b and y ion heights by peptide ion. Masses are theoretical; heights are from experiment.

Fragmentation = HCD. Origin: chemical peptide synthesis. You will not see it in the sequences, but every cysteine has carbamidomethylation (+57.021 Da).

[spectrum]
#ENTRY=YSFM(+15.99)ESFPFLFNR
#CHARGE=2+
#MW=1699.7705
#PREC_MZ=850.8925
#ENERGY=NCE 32
|MZ|I(rel)|assignment|
|:---|:---|:---|
|175.1190|0.106|y1|
|251.1026|0.069|b2|
|289.1619|0.120|y2|
|397.2214|0.025|y6^2|
|398.1711|0.057|b3|
|436.2303|0.199|y3|
|545.2064|0.043|b4|
|549.3143|0.099|y4|
|674.2490|0.016|b5|
|696.3828|0.046|y5|
|761.2811|0.021|b6|
|793.4355|1.000|y6|
|940.5040|0.281|y7|
|1027.5360|0.441|y8|
|1156.5786|0.369|y9|
|1303.6140|0.064|y10|

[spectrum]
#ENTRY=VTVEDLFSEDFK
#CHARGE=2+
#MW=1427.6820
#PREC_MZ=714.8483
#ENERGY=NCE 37
|MZ|I(rel)|assignment|
|:---|:---|:---|
|147.1128|0.193|y1|
|201.1234|1.000|b2|
|294.1812|0.708|y2|
|300.1918|0.019|b3|
|386.6792|0.006|y6^2|
|409.2082|0.347|y3|
|429.2344|0.100|b4|
|538.2507|0.217|y4|
|544.2613|0.028|b5|
|625.2828|0.630|y5|
|772.3512|0.466|y6|
|885.4352|0.261|y7|
|1000.4622|0.338|y8|
|1129.5048|0.328|y9|
|1228.5732|0.158|y10|
|1329.6208|0.049|y11|

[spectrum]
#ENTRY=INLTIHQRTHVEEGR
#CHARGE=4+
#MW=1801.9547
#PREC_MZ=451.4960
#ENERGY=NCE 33
|MZ|I(rel)|assignment|
|:---|:---|:---|
|175.1190|0.069|y1|
|181.0951|0.004|y3^2|
|228.1343|0.303|b2|
|232.1404|0.239|y2|
|295.1506|0.008|y5^2|
|341.2183|0.009|b3|
|361.1830|0.129|y3|
|363.6801|0.028|y6^2|
|371.1916|0.012|y9^3|
|414.2039|0.018|y7^2|
|416.8779|0.500|y10^3|
|454.5726|0.193|y11^3|
|488.2552|0.265|y12^3|
|490.2256|0.184|y4|
|492.2545|0.135|y8^2|
|525.9498|0.299|y13^3|
|543.6216|0.008|b14^3|
|556.2838|0.513|y9^2|
|563.9642|0.170|y14^3|
|589.2940|0.148|y5|
|624.8132|1.000|y10^2|
|681.3553|0.487|y11^2|
|726.3529|0.040|y6|
|731.8791|0.720|y12^2|
|788.4211|0.030|y13^2|
|827.4006|0.035|y7|

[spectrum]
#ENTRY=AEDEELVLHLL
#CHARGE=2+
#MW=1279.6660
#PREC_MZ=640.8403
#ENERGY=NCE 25
|MZ|I(rel)|assignment|
|:---|:---|:---|
|132.1019|0.211|y1|
|201.0870|0.630|b2|
|245.1860|0.301|y2|
|316.1139|0.277|b3|
|382.2449|0.429|y3|
|495.3289|0.390|y4|
|594.3973|0.742|y5|
|707.4814|0.459|y6|
|965.5666|0.236|y8|
|1036.4945|0.402|b9|
|1080.5935|1.000|y9|

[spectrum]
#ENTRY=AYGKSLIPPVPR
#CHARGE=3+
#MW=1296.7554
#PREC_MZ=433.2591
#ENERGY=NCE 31
|MZ|I(rel)|assignment|
|:---|:---|:---|
|175.1190|0.059|y1|
|186.1237|0.081|y3^2|
|234.6501|0.146|y4^2|
|235.1077|0.060|b2|
|272.1717|0.143|y2|
|283.1765|0.789|y5^2|
|292.1292|0.012|b3|
|371.2401|0.054|y3|
|420.2242|0.032|b4|
|468.2929|1.000|y4|
|507.2562|0.041|b5|
|565.3456|0.817|y5|
|620.3402|0.258|b6|
|678.4297|0.007|y6|
|733.4243|0.151|b7|
|878.5458|0.012|y8|

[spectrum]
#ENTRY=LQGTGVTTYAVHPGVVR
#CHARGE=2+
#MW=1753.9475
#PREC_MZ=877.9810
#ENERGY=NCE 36
|MZ|I(rel)|assignment|
|:---|:---|:---|
|175.1190|0.218|y1|
|242.1499|0.307|b2|
|274.1874|0.065|y2|
|299.1714|0.089|b3|
|430.2773|0.077|y4|
|527.3300|1.000|y5|
|600.3302|0.047|y11^2|
|664.3889|0.530|y6|
|763.4573|0.298|y7|
|834.4944|0.371|y8|
|997.5578|0.441|y9|
|1098.6055|0.472|y10|
|1199.6531|0.920|y11|
|1298.7216|0.126|y12|
|1355.7430|0.317|y13|
|1456.7906|0.087|y14|
|1513.8121|0.366|y15|

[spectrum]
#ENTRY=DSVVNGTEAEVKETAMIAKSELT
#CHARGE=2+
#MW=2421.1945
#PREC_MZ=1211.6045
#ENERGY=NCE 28
|MZ|I(rel)|assignment|
|:---|:---|:---|
|302.1347|0.514|b3|
|401.2031|0.323|b4|
|577.3192|0.457|y5|
|648.3563|0.654|y6|
|673.3151|0.109|b7|
|761.4404|0.248|y7|
|802.3577|0.125|b8|
|831.3880|0.149|b16^2|
|887.9300|0.105|b17^2|
|954.4852|0.168|y18^2|
|963.5179|0.150|y9|
|1002.4374|0.236|b10|
|1011.5066|0.508|y19^2|
|1031.0121|0.403|b20^2|
|1061.0408|0.395|y20^2|
|1095.5333|1.000|b21^2|
|1101.5059|0.167|b11|
|1110.5751|0.108|y21^2|
|1152.0754|0.857|b22^2|
|1154.0911|0.532|y22^2|
|1193.6083|0.274|y11|
|1321.7031|0.166|y12|
|1358.6434|0.134|b13|
|1420.7716|0.181|y13|

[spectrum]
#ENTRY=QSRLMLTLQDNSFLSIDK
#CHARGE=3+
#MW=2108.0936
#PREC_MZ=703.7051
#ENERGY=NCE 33
|MZ|I(rel)|assignment|
|:---|:---|:---|
|147.1128|0.387|y1|
|262.1397|0.269|y2|
|375.2238|0.176|y3|
|415.7313|0.183|b7^2|
|462.2558|0.614|y4|
|485.2831|0.078|b4|
|575.3399|0.252|y5|
|616.3235|0.342|b5|
|722.4083|0.270|y6|
|729.4076|0.474|b6|
|809.4404|0.255|y7|
|830.4553|1.000|b7|
|923.4833|0.382|y8|
|924.4879|0.197|b16^2|
|943.5394|0.448|b8|
|1038.5103|0.497|y9|
|1166.5688|0.236|y10|
|1279.6528|0.060|y11|

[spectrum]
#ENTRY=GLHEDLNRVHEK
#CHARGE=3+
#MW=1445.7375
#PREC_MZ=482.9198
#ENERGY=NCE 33
|MZ|I(rel)|assignment|
|:---|:---|:---|
|147.1128|0.353|y1|
|171.1128|0.160|b2|
|276.1554|0.178|y2|
|308.1717|0.337|b3|
|390.1878|0.012|b7^2|
|391.7170|0.012|y6^2|
|413.2143|0.092|y3|
|437.2143|0.085|b4|
|448.2591|0.374|y7^2|
|468.2383|0.151|b8^2|
|505.7725|0.201|y8^2|
|512.2827|0.039|y4|
|517.7725|0.094|b9^2|
|552.2413|0.150|b5|
|570.2938|0.803|y9^2|
|586.3020|0.293|b10^2|
|638.8233|1.000|y10^2|
|650.8233|0.204|b11^2|
|665.3253|0.034|b6|
|782.4268|0.027|y6|
|1010.5378|0.054|y8|
|1034.5377|0.060|b9|
|1139.5803|0.039|y9|

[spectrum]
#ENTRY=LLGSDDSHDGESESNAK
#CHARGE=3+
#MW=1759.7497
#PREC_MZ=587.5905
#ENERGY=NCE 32
|MZ|I(rel)|assignment|
|:---|:---|:---|
|147.1128|0.072|y1|
|218.1499|0.056|y2|
|227.1754|0.156|b2|
|284.1969|0.016|b3|
|332.1928|0.032|y3|
|419.2249|0.068|y4|
|537.2283|0.083|y10^2|
|548.2675|0.023|y5|
|580.7444|0.094|y11^2|
|635.2995|0.063|y6|
|638.2578|0.069|y12^2|
|695.7713|0.062|y13^2|
|739.2873|0.086|y14^2|
|767.7980|1.000|y15^2|
|821.3635|0.111|y8|
|824.3401|0.255|y16^2|
|936.3905|0.119|y9|
|1073.4495|0.035|y10|
|1160.4814|0.019|y11|

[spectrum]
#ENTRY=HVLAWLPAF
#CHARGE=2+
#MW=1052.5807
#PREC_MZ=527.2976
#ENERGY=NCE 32
|MZ|I(rel)|assignment|
|:---|:---|:---|
|166.0863|0.329|y1|
|237.1346|0.187|b2|
|304.1712|0.032|b5^2|
|334.1761|0.965|y3|
|350.2187|0.131|b3|
|360.7132|0.043|b6^2|
|421.2558|0.277|b4|
|447.2602|0.028|y4|
|607.3351|0.649|b5|
|720.4191|1.000|b6|
|888.5090|0.058|b8|